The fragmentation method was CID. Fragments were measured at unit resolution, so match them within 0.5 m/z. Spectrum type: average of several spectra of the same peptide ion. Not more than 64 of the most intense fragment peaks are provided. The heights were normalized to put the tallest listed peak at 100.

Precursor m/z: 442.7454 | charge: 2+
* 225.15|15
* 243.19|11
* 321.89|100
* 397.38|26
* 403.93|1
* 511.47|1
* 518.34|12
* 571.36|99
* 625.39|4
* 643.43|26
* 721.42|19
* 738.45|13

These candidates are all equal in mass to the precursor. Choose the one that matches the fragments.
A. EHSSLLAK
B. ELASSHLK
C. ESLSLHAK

Final answer: B, ELASSHLK.

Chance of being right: 0.99
Peak annotations:
321.89,y6^2
571.36,y5
397.38,y3
721.42,b7-NH3
225.15,b2-H2O
738.45,b7
243.19,b2